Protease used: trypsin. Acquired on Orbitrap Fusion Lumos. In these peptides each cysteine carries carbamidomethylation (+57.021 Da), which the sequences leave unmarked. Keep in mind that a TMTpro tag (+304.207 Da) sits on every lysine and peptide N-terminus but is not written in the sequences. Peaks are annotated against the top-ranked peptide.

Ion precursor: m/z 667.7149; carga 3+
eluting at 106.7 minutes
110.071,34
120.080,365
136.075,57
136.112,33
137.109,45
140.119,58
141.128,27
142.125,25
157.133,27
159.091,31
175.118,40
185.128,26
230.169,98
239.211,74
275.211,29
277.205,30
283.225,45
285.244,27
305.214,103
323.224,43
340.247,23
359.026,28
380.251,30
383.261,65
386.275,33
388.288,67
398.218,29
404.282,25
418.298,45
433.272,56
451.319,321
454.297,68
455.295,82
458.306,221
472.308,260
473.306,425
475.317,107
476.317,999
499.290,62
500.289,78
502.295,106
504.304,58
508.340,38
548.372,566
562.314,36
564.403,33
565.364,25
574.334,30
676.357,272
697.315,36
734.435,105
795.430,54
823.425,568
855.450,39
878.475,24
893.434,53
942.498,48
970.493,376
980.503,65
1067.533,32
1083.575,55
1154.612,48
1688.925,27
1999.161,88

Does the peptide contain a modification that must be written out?
None to report.

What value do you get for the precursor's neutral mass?
M = (m/z − 1.00728) × 3 = 2000.123 Da.

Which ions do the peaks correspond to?
451.32 y1 +K | 548.37 y2 +P | 734.44 y4 +GE | 433.27 b1 +Q | 562.31 b2 +E | 676.36 b3 +N | 823.43 b4 +F | 970.49 b5 +F | 1083.58 b6 +I | 1154.61 b7 +A | 795.43 a4 | 942.50 a5 | 120.08 imm F | 305.21 tag ion

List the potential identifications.
QENFFIALGEPK (confidence 0.99)

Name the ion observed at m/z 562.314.
The peak at m/z 562.314 comes from b2, that is, the first 2 residues (QE), charge 1+.

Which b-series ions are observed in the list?
b1, b2, b3, b4, b5, b6 and b7.

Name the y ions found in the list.
y1, y2 and y4.